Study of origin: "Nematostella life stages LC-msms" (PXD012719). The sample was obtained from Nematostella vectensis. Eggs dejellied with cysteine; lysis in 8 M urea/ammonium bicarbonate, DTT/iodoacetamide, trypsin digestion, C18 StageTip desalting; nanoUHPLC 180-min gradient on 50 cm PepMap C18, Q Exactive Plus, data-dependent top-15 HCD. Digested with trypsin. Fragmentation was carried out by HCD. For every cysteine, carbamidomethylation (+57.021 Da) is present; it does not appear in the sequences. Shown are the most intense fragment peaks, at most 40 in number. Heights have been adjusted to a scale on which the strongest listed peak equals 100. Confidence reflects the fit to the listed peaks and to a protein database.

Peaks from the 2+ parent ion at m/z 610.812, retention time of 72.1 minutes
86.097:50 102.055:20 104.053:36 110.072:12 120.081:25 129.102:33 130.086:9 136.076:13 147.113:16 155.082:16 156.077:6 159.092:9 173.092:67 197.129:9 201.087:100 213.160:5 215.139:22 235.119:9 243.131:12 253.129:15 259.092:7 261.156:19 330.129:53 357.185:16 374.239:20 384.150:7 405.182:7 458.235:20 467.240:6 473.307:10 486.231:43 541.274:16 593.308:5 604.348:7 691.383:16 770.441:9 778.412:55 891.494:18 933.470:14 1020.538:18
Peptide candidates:
1. AEEISSMVLNK - 0.99
Formula: C51H89N13O19S; Calculated monoisotopic mass: 1219.6118 Da; Intensity explained: 71%; Protein match: Heat shock protein 70 (NEMVEDRAFT_v1g195315, A7T144); Position in protein: 116-126; Organism: Nematostella vectensis; Observed mass: 1219.609 Da; Cleavage: one end was not made by the enzyme; Order not fixed by the main ion series: A1-E2
Assigned peaks: b2 (201.087); a2 (173.092); y7 (778.412); b3 (330.129); immonium L/I (86.097); immonium M (104.053); y1-18 (129.102); int(EI-28) (215.139); y3 (374.239); immonium E (102.055); y2 (261.156); y8 (891.494); y9 (1020.538); y1 (147.113); y6 (691.383); int(EI) (243.131); y4 (473.307); y1-17 (130.086); int(EE) (259.092); y5 (604.348); int(SSMV) (405.182); int(VL) (213.160)